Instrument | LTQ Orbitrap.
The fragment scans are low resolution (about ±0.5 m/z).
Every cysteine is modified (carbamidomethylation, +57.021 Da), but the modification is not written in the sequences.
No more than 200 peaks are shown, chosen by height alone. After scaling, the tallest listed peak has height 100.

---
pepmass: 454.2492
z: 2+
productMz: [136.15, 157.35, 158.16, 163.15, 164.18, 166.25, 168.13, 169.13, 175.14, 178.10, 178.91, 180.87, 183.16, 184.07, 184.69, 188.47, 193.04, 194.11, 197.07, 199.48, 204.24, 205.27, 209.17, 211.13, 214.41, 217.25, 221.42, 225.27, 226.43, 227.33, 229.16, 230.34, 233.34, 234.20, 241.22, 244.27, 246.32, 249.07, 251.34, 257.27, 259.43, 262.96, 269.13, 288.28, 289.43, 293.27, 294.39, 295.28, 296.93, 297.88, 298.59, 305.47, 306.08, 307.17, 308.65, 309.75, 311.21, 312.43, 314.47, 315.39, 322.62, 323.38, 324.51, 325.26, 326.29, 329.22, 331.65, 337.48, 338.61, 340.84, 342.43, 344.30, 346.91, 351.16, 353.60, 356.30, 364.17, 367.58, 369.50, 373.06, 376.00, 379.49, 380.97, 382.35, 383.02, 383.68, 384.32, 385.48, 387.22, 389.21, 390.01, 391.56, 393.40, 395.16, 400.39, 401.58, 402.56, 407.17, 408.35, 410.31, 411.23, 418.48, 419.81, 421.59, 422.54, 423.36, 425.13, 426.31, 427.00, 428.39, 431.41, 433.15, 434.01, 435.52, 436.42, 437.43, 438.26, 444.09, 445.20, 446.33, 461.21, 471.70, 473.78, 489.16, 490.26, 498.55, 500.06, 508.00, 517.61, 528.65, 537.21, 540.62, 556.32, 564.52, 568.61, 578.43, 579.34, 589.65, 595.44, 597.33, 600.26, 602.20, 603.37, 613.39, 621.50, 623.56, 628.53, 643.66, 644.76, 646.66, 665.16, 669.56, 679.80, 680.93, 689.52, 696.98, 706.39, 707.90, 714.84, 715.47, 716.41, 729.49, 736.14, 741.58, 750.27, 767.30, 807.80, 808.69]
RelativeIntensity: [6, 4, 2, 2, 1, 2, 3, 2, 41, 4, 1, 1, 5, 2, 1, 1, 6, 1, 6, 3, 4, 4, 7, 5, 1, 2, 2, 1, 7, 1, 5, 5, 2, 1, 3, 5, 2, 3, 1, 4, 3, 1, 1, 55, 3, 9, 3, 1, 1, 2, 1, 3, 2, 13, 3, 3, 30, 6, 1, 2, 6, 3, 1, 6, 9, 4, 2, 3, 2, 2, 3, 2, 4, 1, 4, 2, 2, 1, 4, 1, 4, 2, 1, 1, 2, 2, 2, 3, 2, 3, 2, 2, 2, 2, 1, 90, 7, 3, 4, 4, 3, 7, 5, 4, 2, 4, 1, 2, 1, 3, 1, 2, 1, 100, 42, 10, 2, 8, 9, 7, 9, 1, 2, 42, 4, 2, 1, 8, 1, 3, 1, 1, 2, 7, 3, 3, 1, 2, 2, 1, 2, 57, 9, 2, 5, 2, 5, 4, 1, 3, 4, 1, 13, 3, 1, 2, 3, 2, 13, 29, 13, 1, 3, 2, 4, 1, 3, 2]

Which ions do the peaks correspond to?
401.58 y3, 288.28 y2, 175.14 y1, 715.47 b6-H2O, 679.80 y5, 716.41 b6-H2O M+1, 326.29 b3-H2O, 445.20 p-H2O^2, 402.56 y3 M+1, 564.52 y4, 136.15 Imm-Y, 680.93 y5 M+1

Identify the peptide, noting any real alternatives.
1. EVDYLLR, 90%

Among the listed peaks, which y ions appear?
y1, y2, y3, y4 and y5.

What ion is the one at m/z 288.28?
At m/z 288.28 the ion is y2, which denotes the last 2 residues (LR), charge 1+.